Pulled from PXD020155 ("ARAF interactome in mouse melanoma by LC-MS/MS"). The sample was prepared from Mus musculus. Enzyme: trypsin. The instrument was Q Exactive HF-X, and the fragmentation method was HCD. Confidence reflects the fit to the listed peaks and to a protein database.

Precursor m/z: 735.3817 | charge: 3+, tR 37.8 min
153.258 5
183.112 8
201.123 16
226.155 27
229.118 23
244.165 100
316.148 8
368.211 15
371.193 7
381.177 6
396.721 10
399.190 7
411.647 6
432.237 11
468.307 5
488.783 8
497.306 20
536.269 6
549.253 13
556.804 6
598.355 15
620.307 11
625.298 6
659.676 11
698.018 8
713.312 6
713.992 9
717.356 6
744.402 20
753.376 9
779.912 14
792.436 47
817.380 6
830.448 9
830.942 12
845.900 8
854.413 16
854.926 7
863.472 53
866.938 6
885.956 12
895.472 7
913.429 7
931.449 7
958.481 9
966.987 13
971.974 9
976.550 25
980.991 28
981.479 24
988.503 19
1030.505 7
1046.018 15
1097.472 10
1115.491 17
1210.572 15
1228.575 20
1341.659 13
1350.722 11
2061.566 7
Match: LDSTQTAHSSSLIAGHTGPVPK
How sure: 0.99
Mods: none
Error: -0.0 ppm
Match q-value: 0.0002
From protein: Ubinuclein-2 (Ubn2, Q80WC1)
Location: 790-811
Protein's organism: Mus musculus
Precursor neutral mass: 2203.123 Da
Stretches of unproven order: T4-Q5, G18-P19, P21-K22
Assignments:
201.123: a2
226.155: y2-H2O
229.118: b2
244.165: y2
316.148: b3
368.211: y7^2
396.721: y8^2
399.190: b4-H2O
432.237: y9^2
488.783: y10^2
497.306: y5
549.253: b11-H2O^2
598.355: y6
744.402: y15^2
779.912: y16^2
792.436: y8
830.448: y17^2
845.900: b17-NH3^2
854.413: b8
863.472: y9
885.956: y18-NH3^2
931.449: b19^2
971.974: b20-H2O^2
976.550: y10
980.991: b20^2
988.503: y20^2
1046.018: y21^2
1097.472: b11-H2O
1115.491: b11
1210.572: b12-H2O
1228.575: b12
1341.659: b13
1350.722: y14